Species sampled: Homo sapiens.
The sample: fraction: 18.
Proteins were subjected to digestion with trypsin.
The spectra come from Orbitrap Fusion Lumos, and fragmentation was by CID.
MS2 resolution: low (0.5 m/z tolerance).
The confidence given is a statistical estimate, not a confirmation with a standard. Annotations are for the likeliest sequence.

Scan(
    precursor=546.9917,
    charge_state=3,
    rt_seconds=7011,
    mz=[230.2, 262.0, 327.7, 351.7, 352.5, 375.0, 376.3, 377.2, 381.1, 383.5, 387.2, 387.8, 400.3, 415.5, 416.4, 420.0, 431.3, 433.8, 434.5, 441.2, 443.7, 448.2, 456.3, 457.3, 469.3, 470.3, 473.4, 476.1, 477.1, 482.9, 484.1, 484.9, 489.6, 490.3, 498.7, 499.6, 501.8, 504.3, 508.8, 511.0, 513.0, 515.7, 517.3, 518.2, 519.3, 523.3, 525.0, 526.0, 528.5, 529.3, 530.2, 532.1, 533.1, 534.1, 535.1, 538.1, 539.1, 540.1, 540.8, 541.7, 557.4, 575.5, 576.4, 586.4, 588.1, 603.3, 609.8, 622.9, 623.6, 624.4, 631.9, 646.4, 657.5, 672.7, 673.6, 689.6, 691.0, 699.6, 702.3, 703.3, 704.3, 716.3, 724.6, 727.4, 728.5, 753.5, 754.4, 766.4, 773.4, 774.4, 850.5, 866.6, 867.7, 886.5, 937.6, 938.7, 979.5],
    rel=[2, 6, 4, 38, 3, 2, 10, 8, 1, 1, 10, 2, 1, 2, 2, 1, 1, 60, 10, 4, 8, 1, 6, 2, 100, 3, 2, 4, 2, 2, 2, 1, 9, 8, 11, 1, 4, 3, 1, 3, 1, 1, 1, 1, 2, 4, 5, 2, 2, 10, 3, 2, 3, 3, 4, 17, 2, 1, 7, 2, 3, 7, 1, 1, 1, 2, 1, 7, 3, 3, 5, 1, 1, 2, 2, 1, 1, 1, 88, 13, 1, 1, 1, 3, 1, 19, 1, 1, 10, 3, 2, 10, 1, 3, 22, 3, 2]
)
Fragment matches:
m/z 262.0: y2 +SR
m/z 476.1: y4 +VD
m/z 702.3: y6 +PE
m/z 351.7: y6++
m/z 773.4: y7 +A
m/z 387.2: y7++
m/z 886.5: y8 +L
m/z 443.7: y8++
m/z 557.4: b3 +(+229.16)-ITL
m/z 753.5: b5 +PV
m/z 866.6: b6 +L
m/z 433.8: b6++
m/z 937.6: b7 +A
m/z 469.3: b7++
m/z 631.9: b10++ +PEV
m/z 529.3: a3
m/z 703.3: y6 isotope
m/z 754.4: b5 isotope
m/z 774.4: y7 isotope
m/z 867.7: b6 isotope
m/z 938.7: b7 isotope
ID: (+229.16)-ITLPVLAPEVDSR, 99%
PTMs: a TMT 6/10/11-plex tag on the N-terminus; Elemental formula: C71[13C]4H128N17[15N]O22; Calculated monoisotopic mass: 1637.9555 Da; Mass error: -1.4 ppm; Share of listed intensity explained: 65%; Cleavages seen: 7 of 12; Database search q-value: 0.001; Protein match: Galactoside alpha-(1,2)-fucosyltransferase 1 (FUT1, P19526); Precursor neutral mass: 1637.953 Da; Order taken from the database: I1-L3, P4-V5, P8-E9, S12-R13